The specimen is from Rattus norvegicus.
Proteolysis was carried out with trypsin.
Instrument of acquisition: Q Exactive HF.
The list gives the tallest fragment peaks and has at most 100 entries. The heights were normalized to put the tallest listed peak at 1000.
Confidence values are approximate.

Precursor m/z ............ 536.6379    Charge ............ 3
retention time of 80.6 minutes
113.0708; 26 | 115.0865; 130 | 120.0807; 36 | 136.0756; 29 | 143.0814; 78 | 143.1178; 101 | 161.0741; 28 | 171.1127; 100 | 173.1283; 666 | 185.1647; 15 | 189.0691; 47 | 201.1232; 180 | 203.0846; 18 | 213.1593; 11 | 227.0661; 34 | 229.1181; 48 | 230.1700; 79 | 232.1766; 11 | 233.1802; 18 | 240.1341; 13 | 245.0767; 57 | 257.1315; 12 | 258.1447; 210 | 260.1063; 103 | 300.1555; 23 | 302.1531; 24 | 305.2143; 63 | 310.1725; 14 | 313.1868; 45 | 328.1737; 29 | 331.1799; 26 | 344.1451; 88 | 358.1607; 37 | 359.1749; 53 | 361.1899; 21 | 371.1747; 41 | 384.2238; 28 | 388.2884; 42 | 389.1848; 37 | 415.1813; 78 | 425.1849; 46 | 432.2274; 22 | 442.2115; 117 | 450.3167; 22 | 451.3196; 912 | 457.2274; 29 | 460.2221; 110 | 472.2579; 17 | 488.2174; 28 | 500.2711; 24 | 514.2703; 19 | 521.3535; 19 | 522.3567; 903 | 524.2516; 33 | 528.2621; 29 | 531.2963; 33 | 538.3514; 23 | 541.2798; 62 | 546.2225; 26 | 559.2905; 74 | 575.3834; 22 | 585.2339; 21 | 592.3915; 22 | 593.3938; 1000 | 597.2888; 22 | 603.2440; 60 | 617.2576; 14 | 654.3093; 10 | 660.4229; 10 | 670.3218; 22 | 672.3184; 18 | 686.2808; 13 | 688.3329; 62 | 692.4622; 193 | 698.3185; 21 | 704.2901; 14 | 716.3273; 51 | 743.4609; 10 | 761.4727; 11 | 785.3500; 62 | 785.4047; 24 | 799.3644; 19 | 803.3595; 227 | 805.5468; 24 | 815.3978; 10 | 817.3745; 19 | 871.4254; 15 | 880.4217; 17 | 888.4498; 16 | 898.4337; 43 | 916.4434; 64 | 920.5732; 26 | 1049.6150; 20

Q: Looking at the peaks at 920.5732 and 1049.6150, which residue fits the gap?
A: The gap amounts to 129.0418; the matching residue is glutamate (E) at residue mass 129.0426.

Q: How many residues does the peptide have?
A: The peptide is 13 residues long.

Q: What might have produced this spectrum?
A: SLGMAVEDLVAAK[TMTpro]
Confidence in the match: 99%
Next best: n/a

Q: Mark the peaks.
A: 593.3938 (y3), 451.3196 (y1), 522.3567 (y2), 173.1283 (a2), 803.3595 (b8), 258.1447 (b3), 692.4622 (y4), 201.1232 (b2), 115.0865 (internal-AA-CO), 442.2115 (b5-H2O), 460.2221 (b5), 260.1063 (internal-GMA), 143.1178 (internal-LG-CO), 171.1127 (internal-LG), 344.1451 (internal-VED), 415.1813 (internal-AVED), 143.0814 (internal-AA), 559.2905 (b6), 916.4434 (b9), 305.2143 (intact tag), 785.3500 (b8-H2O), 541.2798 (b6-H2O), 688.3329 (b7), 245.0767 (internal-ED), 359.1749 (internal-GMAV), 229.1181 (internal-VE), 189.0691 (internal-GM), 898.4337 (b9-H2O), 371.1747 (b4-H2O), 389.1848 (b4), 358.1607 (internal-EDL), 227.0661 (internal-ED-H2O), 531.2963 (a6), 457.2274 (internal-VEDL), 161.0741 (internal-GM-CO), 920.5732 (y6), 302.1531 (internal-LGM), 805.5468 (y5), 300.1555 (internal-AVE), 432.2274 (a5), 670.3218 (b7-H2O), 575.3834 (y3-H2O), 361.1899 (a4), 1049.6150 (y7), 203.0846 (internal-MA), 888.4498 (a9), 185.1647 (internal-LV-CO), 240.1341 (b3-H2O), 213.1593 (internal-LV)

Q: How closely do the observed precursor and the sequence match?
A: The m/z should be 536.6381 in theory, so the error is -0.4 ppm.

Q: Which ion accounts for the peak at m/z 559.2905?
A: Ion: b6. m/z: 559.2905. Corresponds to the first 6 residues (SLGMAV), charge 1+.

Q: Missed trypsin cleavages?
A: None were missed.